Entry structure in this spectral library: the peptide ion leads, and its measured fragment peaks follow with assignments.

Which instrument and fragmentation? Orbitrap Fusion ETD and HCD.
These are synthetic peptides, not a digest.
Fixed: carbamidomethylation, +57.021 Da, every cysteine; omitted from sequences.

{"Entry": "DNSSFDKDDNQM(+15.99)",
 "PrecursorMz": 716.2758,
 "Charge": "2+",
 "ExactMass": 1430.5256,
 "mzs": [101.071, 102.055, 120.081, 129.103, 130.086, 147.113, 149.027, 166.054, 175.120, 178.224, 185.057, 201.086, 202.084, 212.067, 213.051, 213.088, 226.120, 230.079, 235.109, 244.129, 258.146, 259.075, 272.173, 276.102, 276.157, 277.087, 299.101, 309.158, 317.113, 341.111, 368.123, 386.132, 386.181, 420.225, 464.717, 571.258, 657.352, 684.339, 698.322, 706.837, 707.340, 799.378, 841.414, 864.308, 881.334, 909.358, 928.419, 942.457, 1011.378, 1024.383, 1028.423, 1051.434, 1055.477, 1056.493, 1081.506, 1105.523, 1106.504, 1115.434, 1120.403, 1127.557, 1138.448, 1155.563, 1202.470, 1284.605],
 "intensities": [128, 99, 207, 537, 87, 372, 79, 1000, 109, 250, 127, 75, 86, 214, 116, 250, 77, 881, 275, 100, 337, 92, 137, 138, 287, 297, 299, 131, 107, 98, 105, 264, 341, 87, 82, 308, 85, 276, 118, 137, 292, 220, 104, 89, 125, 85, 245, 88, 140, 251, 117, 86, 86, 343, 141, 458, 99, 231, 95, 106, 253, 122, 83, 239],
 "assignment": ["imm(Q)", "y1-CH4SO", "imm(F)", "", "", "", "", "y1", "", "", "", "", "a2", "b2-H2O", "b2-NH3", "", "", "b2", "", "", "", "", "", "y2-H2O", "", "y2-NH3", "b3-H2O", "", "b3", "", "", "b4-H2O", "", "", "", "", "", "", "", "", "", "", "", "y7-NH3", "y7", "b8", "", "", "y8-NH3", "b9", "y8", "y9-CH4SO", "", "", "", "", "", "y9", "b10-H2O", "", "b10", "", "y10", ""]}
Reliability: very high, 99%

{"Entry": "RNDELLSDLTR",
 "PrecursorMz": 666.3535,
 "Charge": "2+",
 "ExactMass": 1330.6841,
 "mzs": [110.072, 112.087, 120.081, 129.103, 133.044, 136.077, 147.113, 157.109, 175.120, 178.209, 178.227, 183.150, 200.104, 201.125, 211.145, 215.140, 226.120, 229.118, 242.152, 244.167, 249.161, 259.141, 265.120, 277.156, 293.115, 316.152, 386.181, 389.253, 493.269, 515.225, 545.304, 556.824, 591.308, 628.303, 644.336, 648.832, 657.355, 657.841, 688.359, 704.393, 741.389, 742.369, 789.415, 796.393, 813.399, 817.477, 857.462, 888.469, 899.500, 925.445, 926.438, 943.454, 946.524, 985.532, 1038.530, 1039.518, 1056.554, 1061.555, 1089.602, 1090.587, 1113.589, 1157.586, 1175.601, 1272.646],
 "intensities": [28, 28, 54, 109, 27, 97, 64, 73, 297, 29, 30, 46, 69, 56, 62, 50, 30, 45, 31, 123, 203, 70, 111, 125, 62, 31, 254, 457, 26, 79, 66, 132, 26, 88, 70, 52, 258, 1000, 52, 26, 72, 59, 62, 67, 57, 92, 60, 27, 76, 132, 160, 518, 246, 158, 75, 48, 223, 57, 114, 48, 55, 56, 116, 27],
 "assignment": ["", "imm(R-NH3)", "", "", "", "", "", "y1-H2O", "y1", "", "", "", "", "internal LS", "", "internal LT", "", "internal DL", "", "", "", "y2-NH3", "", "", "", "internal LSD", "b3", "y3", "", "b4", "", "", "y5", "b5", "", "", "precursor-H2O^2", "precursor-NH3^2", "", "y6", "b6", "", "", "", "", "y7", "", "", "", "b8-H2O", "b8-NH3", "b8", "y8", "", "b9-H2O", "b9-NH3", "b9", "y9", "", "", "", "b10", "y10", ""]}
Reliability: very high, 99%

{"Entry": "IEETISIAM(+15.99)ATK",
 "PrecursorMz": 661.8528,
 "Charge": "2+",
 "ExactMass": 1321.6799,
 "mzs": [102.055, 120.081, 129.103, 130.087, 136.076, 147.114, 147.409, 169.133, 173.129, 175.120, 178.221, 187.145, 197.130, 201.124, 213.088, 215.118, 215.140, 231.098, 241.082, 242.151, 243.109, 243.135, 248.162, 259.094, 310.213, 319.200, 324.120, 326.174, 342.132, 360.141, 372.178, 402.236, 409.210, 426.230, 427.219, 455.217, 466.235, 473.220, 473.277, 537.273, 541.799, 561.259, 586.363, 605.263, 644.332, 650.362, 651.356, 652.852, 673.393, 709.347, 737.390, 786.473, 814.473, 850.475, 887.526, 951.524, 998.550, 1016.571, 1031.528, 1062.548, 1080.563, 1082.587, 1145.602, 1209.613],
 "intensities": [93, 37, 237, 45, 73, 143, 34, 37, 97, 120, 49, 74, 37, 72, 160, 39, 863, 92, 50, 46, 43, 947, 43, 136, 38, 106, 114, 44, 182, 106, 169, 110, 36, 34, 38, 301, 161, 95, 117, 369, 93, 36, 37, 90, 36, 206, 39, 112, 456, 88, 1000, 167, 89, 287, 221, 314, 44, 316, 34, 49, 447, 105, 108, 121],
 "assignment": ["imm(E)", "", "y1-H2O", "y1-NH3", "", "y1", "", "", "internal IS-CO", "", "", "", "", "internal IS", "internal ET-H2O", "", "a2", "internal ET", "internal EE-H2O", "", "", "b2", "y2", "internal EE", "", "y3", "", "", "internal EET-H2O", "internal EET", "b3", "y4-CH4SO", "", "", "", "b4-H2O", "y4", "internal EETI", "y5-CH4SO", "y5", "", "", "y6-CH4SO", "", "", "y6", "y6 isotope", "precursor-H2O^2", "y7-CH4SO", "", "y7", "y8-CH4SO", "", "y8", "y9-CH4SO", "y9", "", "y10-CH4SO", "", "y10-H2O", "y10", "", "y11-CH4SO", "y11"]}
Reliability: very high, 99%

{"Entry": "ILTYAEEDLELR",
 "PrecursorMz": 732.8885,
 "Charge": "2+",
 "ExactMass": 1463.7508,
 "mzs": [102.055, 108.275, 126.393, 129.103, 136.077, 137.620, 147.412, 175.120, 178.212, 187.145, 197.130, 199.182, 201.088, 207.114, 215.140, 219.114, 227.177, 235.109, 237.125, 243.136, 247.109, 258.108, 265.120, 271.177, 284.201, 286.105, 288.204, 310.214, 318.147, 328.226, 330.133, 336.157, 360.193, 417.249, 421.247, 445.285, 449.241, 465.204, 473.277, 530.333, 610.799, 645.361, 667.344, 723.879, 756.387, 774.404, 789.428, 866.376, 867.384, 885.429, 903.448, 956.472, 974.247, 974.485, 979.452, 1046.527, 1047.533, 1137.550, 1194.589, 1220.587, 1238.341, 1238.597, 1248.582, 1351.698],
 "intensities": [13, 25, 12, 22, 99, 33, 15, 121, 29, 26, 12, 630, 27, 35, 77, 12, 458, 50, 347, 15, 32, 11, 136, 23, 29, 25, 222, 152, 29, 152, 12, 92, 54, 58, 35, 50, 39, 14, 24, 247, 35, 187, 55, 44, 23, 287, 12, 12, 27, 48, 551, 38, 11, 1000, 14, 13, 13, 555, 28, 40, 16, 920, 35, 101],
 "assignment": ["imm(E)", "", "", "", "imm(Y)", "", "", "y1", "", "internal LT-CO", "internal LT-H2O", "a2", "internal AE", "internal YA-CO", "internal LT", "", "b2", "internal YA", "internal TY-CO", "internal LE", "internal TY-H2O", "", "internal TY", "y2-NH3", "", "", "y2", "b3-H2O", "internal TYA-H2O", "b3", "internal AEE", "internal TYA", "", "y3", "", "", "internal LTYA", "internal TYAE", "b4-H2O", "y4", "y10-H2O^2", "y5", "y11-H2O^2", "precursor-H2O^2", "y6-H2O", "y6", "", "", "", "y7-H2O", "y7", "y8-H2O", "", "y8", "", "", "", "y9", "", "y10-H2O", "", "y10", "", ""]}
Reliability: very high, 99%